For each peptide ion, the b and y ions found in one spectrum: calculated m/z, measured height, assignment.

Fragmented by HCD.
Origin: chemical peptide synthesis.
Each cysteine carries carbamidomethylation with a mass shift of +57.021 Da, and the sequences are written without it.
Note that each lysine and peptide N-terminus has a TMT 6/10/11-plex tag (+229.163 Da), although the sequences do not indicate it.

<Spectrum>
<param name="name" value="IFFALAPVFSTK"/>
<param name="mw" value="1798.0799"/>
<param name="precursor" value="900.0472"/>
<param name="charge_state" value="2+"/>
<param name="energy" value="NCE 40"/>
<mz_array>343.254 376.276 477.323 490.323 546.337 564.355 637.391 708.428 711.424 810.492 821.512 892.549 907.545 978.582 989.602 1088.671 1091.666 1162.703 1309.772 1456.840</mz_array>
<intensity_array>739 290 230 649 20 350 689 999 350 60 559 350 689 230 10 30 100 60 30 30</intensity_array>
<ion>"b1" "y1" "y2" "b2" "y8^2+" "y3" "b3" "b4" "y4" "y5" "b5" "b6" "y6" "y7" "b7" "b8" "y8" "y9" "y10" "y11"</ion>
</Spectrum>

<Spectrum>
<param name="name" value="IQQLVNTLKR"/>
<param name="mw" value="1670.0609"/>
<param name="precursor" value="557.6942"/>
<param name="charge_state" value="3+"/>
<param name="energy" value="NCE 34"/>
<mz_array>175.119 323.234 343.254 373.758 430.779 471.313 480.314 536.856 599.371 600.885 664.914 712.456 748.982 860.552</mz_array>
<intensity_array>833 83 583 166 83 333 166 166 749 250 999 500 583 83</intensity_array>
<ion>"y1" "y3^2+" "b1" "y4^2+" "y5^2+" "b2" "y6^2+" "y7^2+" "b3" "y8^2+" "y9^2+" "b4" "b9^2+" "y5"</ion>
</Spectrum>

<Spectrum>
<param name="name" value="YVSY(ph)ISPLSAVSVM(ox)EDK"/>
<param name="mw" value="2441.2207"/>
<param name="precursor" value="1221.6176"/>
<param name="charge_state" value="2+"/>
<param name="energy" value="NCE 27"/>
<mz_array>376.276 393.234 491.303 492.302 579.334 620.345 767.381 822.364 866.449 935.448 953.481 1022.480 1052.550 1123.587 1232.617 1420.755 1489.754 1507.787 1951.932</mz_array>
<intensity_array>999 330 150 519 140 100 240 260 80 519 420 500 140 110 180 310 290 230 90</intensity_array>
<ion>"y1" "b1" "y2" "b2" "b3" "y3" "y4" "b4" "y5" "b5" "y6" "b6" "y7" "y8" "b8" "y11" "b11" "y12" "b15"</ion>
</Spectrum>

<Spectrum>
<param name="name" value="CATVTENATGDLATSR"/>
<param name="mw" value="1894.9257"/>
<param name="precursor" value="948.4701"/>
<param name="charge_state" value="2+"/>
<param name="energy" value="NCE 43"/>
<mz_array>175.119 262.151 363.199 390.201 434.236 461.238 547.320 562.286 661.354 662.347 719.368 762.402 820.416 891.453 1005.496 1076.524 1134.539 1235.586</mz_array>
<intensity_array>400 110 110 649 120 420 999 579 310 100 50 170 40 250 180 50 30 70</intensity_array>
<ion>"y1" "y2" "y3" "b1" "y4" "b2" "y5" "b3" "b4" "y6" "y7" "b5" "y8" "y9" "y10" "b8" "y11" "y12"</ion>
</Spectrum>

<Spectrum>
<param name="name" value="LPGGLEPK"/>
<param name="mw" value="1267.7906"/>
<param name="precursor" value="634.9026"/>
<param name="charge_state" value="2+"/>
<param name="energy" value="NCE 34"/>
<mz_array>343.254 376.276 440.307 463.779 473.328 497.328 554.350 602.371 667.434 715.455 772.477 796.477 829.498 926.551</mz_array>
<intensity_array>999 40 20 170 739 20 20 100 50 20 50 180 50 969</intensity_array>
<ion>"b1" "y1" "b2" "y7^2+" "y2" "b3" "b4" "y3" "b5" "y4" "y5" "b6" "y6" "y7"</ion>
</Spectrum>

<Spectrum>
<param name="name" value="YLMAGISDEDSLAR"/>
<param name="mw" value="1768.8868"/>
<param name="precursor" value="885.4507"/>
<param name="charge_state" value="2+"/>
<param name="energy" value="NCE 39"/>
<mz_array>175.119 246.156 393.234 446.272 506.318 561.299 637.358 690.342 708.395 765.417 805.369 878.501 892.401 1062.506 1080.560 1133.543 1264.584 1324.629 1377.668 1595.782</mz_array>
<intensity_array>490 60 749 999 559 140 390 450 250 330 40 190 110 210 100 190 190 130 140 40</intensity_array>
<ion>"y1" "y2" "b1" "y4" "b2" "y5" "b3" "y6" "b4" "b5" "y7" "b6" "y8" "y10" "b8" "y11" "y12" "b10" "y13" "b13"</ion>
</Spectrum>

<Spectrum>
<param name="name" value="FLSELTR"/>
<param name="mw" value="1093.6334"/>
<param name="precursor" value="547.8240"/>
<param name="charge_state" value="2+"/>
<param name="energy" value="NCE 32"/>
<mz_array>175.119 276.167 377.239 389.251 490.323 518.293 577.355 605.325 706.397 718.409 819.481 920.529</mz_array>
<intensity_array>999 40 380 330 150 40 90 120 739 320 430 480</intensity_array>
<ion>"y1" "y2" "b1" "y3" "b2" "y4" "b3" "y5" "b4" "y6" "b5" "b6"</ion>
</Spectrum>

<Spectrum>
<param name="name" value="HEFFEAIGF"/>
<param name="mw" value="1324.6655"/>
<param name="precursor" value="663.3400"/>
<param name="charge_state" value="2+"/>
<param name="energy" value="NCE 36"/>
<mz_array>166.086 223.108 336.192 367.229 395.708 460.229 495.748 496.272 643.340 790.409 919.451 990.488 1103.572</mz_array>
<intensity_array>280 230 30 260 330 749 220 779 999 370 679 460 20</intensity_array>
<ion>"y1" "y2" "y3" "b1" "b4^2+" "b5^2+" "b6^2+" "b2" "b3" "b4" "b5" "b6" "b7"</ion>
</Spectrum>

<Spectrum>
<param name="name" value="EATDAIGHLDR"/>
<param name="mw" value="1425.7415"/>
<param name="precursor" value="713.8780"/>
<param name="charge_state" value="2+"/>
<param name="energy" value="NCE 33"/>
<mz_array>175.119 359.213 430.250 512.767 569.309 597.310 626.822 646.325 717.362 781.432 830.446 887.467 997.506 1068.543 1252.637</mz_array>
<intensity_array>949 270 180 240 70 90 230 989 310 999 250 490 170 330 509</intensity_array>
<ion>"y1" "b1" "b2" "b8^2+" "b9^2+" "y5" "b10^2+" "b4" "b5" "y7" "b6" "b7" "y9" "y10" "b10"</ion>
</Spectrum>